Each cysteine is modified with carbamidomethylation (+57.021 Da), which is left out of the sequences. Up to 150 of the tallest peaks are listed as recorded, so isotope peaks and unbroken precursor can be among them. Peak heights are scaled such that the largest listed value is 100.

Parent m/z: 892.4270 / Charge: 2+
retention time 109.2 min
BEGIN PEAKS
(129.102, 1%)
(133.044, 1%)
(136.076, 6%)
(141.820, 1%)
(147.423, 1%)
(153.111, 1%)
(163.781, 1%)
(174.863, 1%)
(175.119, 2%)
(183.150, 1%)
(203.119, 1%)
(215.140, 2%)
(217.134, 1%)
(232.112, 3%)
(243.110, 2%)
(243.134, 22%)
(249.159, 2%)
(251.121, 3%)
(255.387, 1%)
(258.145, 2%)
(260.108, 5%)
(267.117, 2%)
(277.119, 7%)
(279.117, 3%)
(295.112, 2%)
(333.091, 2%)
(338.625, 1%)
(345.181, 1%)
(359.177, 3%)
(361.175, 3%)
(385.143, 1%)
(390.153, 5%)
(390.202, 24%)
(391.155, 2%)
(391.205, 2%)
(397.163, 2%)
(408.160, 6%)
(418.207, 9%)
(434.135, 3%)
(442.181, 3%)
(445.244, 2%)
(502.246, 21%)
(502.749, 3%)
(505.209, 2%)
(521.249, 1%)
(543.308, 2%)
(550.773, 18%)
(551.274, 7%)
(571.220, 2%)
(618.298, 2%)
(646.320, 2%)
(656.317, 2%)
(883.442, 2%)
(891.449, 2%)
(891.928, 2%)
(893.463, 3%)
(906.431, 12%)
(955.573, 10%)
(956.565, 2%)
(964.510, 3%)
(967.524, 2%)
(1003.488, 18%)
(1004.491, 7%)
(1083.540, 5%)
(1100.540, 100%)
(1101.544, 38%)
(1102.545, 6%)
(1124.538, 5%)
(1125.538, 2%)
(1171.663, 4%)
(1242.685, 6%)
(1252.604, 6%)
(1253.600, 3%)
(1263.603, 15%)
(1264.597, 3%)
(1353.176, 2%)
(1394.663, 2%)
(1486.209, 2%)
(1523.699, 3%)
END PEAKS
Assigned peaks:
m/z 175.119: y1 +R
m/z 418.207: y3 +NE
m/z 646.320: y5 +LD
m/z 906.431: y7 +PY
m/z 1003.488: y8 +P
m/z 502.246: y8^2+
m/z 1100.540: y9 +P
m/z 550.773: y9^2+
m/z 1263.603: y10 +Y
m/z 243.134: b2 +IE
m/z 390.202: b3 +F
m/z 521.249: b4 +M
m/z 1523.699: y12-18
m/z 215.140: a2
m/z 251.121: internal FM-28
m/z 267.117: internal MY-28
m/z 277.119: internal EF
m/z 279.117: internal FM
m/z 295.112: internal MY
m/z 408.160: internal EFM
m/z 442.181: internal FMY
m/z 571.220: internal EFMY
m/z 136.076: imm Y
m/z 391.205: b3 isotope
m/z 502.749: y8^2+ isotope
m/z 551.274: y9^2+ isotope
m/z 1004.491: y8 isotope
m/z 1101.544: y9 isotope
m/z 1102.545: y9 2nd isotope
m/z 1264.597: y10 isotope
Leading candidate: IEFMYPPPYLDNER 0.99
PTMs: none; Calculated monoisotopic mass: 1782.8287 Da; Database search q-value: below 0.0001; Protein: T-cell-specific surface glycoprotein CD28 (Cd28, P31041); Order taken from the database: I1-E2, P8-Y9, L10-D11, N12-E13

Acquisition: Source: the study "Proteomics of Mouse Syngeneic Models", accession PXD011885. This one is from Mus musculus. Ten commonly used mouse syngeneic tumor models were characterised by proteomics, alongside genomics and transcriptomics, to compare them with human tumors for immuno-oncology model selection. Cells grown in vitro and tumors grown in immunocompetent strain-matched mice were split into membrane-enriched and soluble fractions. These runs are membrane fractions, one per model. Conditions of this sample: strain: EL4; tumor type: T cell lymphoma; extract: membrane-enriched fraction. Digestion enzyme: trypsin. Spectra were recorded on Q Exactive using HCD fragmentation.